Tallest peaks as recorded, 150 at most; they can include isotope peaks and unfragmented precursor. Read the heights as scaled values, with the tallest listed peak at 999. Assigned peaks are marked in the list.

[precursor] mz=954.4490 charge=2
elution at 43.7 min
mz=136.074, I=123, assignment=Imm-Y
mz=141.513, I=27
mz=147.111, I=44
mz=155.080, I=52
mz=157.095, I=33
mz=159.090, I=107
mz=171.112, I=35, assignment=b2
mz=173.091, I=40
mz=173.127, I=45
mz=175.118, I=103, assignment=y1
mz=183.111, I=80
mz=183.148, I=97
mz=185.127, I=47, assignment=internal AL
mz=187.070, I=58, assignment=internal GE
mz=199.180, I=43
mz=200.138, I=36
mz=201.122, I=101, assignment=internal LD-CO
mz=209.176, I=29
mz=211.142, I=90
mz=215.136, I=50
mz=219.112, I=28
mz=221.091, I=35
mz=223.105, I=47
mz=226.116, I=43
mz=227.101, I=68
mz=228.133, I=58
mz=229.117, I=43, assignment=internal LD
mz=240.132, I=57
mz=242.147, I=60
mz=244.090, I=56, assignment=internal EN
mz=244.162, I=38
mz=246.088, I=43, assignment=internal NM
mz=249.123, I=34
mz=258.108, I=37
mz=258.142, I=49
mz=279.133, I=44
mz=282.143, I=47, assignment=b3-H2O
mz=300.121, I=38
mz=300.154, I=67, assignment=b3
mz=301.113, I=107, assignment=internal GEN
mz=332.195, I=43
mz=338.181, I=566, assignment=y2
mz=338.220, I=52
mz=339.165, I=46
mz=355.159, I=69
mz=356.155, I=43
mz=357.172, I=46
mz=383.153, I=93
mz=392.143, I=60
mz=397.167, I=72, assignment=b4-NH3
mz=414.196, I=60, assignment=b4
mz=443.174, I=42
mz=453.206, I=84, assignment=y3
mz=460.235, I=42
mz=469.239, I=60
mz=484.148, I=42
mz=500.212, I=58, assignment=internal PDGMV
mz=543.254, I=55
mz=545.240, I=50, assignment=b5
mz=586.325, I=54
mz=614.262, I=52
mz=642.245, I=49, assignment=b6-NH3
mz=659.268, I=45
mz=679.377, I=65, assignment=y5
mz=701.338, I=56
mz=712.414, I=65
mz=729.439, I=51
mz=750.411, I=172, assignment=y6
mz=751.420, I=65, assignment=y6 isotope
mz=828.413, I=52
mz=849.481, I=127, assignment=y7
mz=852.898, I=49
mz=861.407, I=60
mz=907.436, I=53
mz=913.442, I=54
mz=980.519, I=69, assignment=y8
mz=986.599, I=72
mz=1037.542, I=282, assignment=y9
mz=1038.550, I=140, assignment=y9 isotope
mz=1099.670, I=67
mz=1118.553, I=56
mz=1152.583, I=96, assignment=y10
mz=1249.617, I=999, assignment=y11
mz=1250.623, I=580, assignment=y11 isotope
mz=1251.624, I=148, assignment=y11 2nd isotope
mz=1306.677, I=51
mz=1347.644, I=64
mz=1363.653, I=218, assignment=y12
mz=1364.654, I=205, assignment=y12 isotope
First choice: IGENMNPDGMVALLDYR, very strong
Molecular formula: C81H130N22O27S2 | Share of listed intensity explained: 62% | Backbone bonds with an ion: 14 of 16 | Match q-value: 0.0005 | Source protein: Translationally-controlled tumor protein (TPT1, P13693) | Neutral mass: 1906.883 Da | Specificity: one end was not made by the enzyme | Order not fixed by the main ion series: I1-G2

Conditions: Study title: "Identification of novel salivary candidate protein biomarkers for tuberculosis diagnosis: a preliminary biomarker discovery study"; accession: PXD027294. Organism of origin: Homo sapiens. Conditions of this sample: material: saliva. Protein digestion was performed with trypsin. Run on Q Exactive, fragmented with HCD.